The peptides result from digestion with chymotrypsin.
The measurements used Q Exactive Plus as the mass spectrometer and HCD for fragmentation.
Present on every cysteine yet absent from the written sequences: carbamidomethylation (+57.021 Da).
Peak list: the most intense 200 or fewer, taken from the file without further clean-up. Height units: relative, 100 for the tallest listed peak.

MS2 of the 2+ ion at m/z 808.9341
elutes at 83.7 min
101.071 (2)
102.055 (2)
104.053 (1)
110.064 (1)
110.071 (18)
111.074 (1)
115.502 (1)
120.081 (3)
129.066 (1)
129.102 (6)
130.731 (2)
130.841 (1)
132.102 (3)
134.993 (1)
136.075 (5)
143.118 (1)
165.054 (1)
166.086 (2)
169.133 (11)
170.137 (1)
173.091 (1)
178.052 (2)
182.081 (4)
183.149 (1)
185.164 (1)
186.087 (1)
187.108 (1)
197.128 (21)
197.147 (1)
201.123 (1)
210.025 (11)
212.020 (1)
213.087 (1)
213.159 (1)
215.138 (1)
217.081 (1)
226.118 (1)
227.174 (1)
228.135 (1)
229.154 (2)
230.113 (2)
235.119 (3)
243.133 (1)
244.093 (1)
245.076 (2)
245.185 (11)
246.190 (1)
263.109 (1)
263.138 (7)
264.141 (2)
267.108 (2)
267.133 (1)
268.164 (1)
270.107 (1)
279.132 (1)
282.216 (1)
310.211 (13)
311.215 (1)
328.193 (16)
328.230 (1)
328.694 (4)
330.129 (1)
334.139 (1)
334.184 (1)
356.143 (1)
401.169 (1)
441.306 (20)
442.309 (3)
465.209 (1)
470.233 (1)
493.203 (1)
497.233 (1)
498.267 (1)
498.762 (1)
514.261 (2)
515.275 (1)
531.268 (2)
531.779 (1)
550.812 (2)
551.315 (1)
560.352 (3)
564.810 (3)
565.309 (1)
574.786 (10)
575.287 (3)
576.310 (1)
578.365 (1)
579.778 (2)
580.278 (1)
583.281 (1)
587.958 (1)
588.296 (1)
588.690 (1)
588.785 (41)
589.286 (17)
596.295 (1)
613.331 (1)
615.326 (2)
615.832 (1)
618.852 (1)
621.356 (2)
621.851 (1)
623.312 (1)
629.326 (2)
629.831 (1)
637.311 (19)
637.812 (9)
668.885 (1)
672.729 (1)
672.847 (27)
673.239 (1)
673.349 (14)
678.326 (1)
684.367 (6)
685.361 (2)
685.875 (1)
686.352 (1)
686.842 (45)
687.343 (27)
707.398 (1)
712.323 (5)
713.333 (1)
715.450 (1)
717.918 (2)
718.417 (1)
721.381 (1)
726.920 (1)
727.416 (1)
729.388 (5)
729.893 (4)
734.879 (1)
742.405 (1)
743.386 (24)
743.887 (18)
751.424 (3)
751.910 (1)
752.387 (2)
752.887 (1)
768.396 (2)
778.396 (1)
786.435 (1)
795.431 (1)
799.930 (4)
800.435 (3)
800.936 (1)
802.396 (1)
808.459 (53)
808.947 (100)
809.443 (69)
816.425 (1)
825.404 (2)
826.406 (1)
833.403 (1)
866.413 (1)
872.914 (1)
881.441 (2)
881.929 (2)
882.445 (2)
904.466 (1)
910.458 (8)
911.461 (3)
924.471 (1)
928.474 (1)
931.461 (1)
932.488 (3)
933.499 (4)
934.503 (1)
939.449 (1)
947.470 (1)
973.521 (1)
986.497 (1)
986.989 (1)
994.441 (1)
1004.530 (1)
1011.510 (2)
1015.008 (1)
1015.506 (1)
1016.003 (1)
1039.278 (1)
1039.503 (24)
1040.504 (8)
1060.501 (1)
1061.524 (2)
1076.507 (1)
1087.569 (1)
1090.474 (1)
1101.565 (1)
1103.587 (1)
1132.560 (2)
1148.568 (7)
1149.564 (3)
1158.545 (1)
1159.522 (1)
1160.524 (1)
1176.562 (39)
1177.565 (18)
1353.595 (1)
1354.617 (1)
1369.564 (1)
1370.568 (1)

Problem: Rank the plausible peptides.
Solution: N(+0.98)ELRVAPEEHPVLL (prob. 95%)

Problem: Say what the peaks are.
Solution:
immonium E: 102.055
immonium H: 110.071
immonium H M+1: 111.074
y(1): 132.102
int PV-CO: 169.133
int PV-CO M+1: 170.137
int VL-CO: 185.164
int PV: 197.128
int VL: 213.159
int EL-CO: 215.138
a(2): 217.081
y(2)-H2O: 227.174
int HP: 235.119
int EL: 243.133
b(2): 245.076
y(2): 245.185
y(2) M+1: 246.190
int EH: 267.108
int VAP: 268.164
int PVL: 310.211
int PVL M+1: 311.215
int HPV: 334.184
int PEE: 356.143
y(4): 441.306
y(4) M+1: 442.309
int PEEH: 493.203
b(4)-NH3: 497.233
b(4): 514.261
y(5): 578.365
b(10)-H2O++: 579.778
b(10)-H2O++ M+1: 580.278
b(10)++: 588.785
b(10)++ M+1: 589.286
b(5): 613.331
y(11)-H2O++: 621.356
y(11)-NH3++: 621.851
b(11)++: 637.311
b(11)++ M+1: 637.812
b(12)-NH3++: 678.326
b(6): 684.367
b(12)++: 686.842
b(12)++ M+1: 687.343
b(13)-NH3++: 734.879
b(13)++: 743.386
b(13)++ M+1: 743.887
y(13)++: 751.424
prec-H2O++: 799.930
prec-H2O++ M+1: 800.435
prec-H2O++ M+2: 800.936
b(8): 910.458
b(8) M+1: 911.461
y(8): 933.499
y(8) M+1: 934.503
y(9): 1004.530
a(9): 1011.510
b(9): 1039.503
b(9) M+1: 1040.504
a(10): 1148.568
a(10) M+1: 1149.564
b(10)-H2O: 1158.545
b(10): 1176.562
b(10) M+1: 1177.565

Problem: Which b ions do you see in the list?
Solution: b2, b4, b5, b6, b8, b9, b10, b11, b12 and b13.

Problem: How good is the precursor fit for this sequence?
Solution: Expected m/z 808.9358; deviation -2.1 ppm.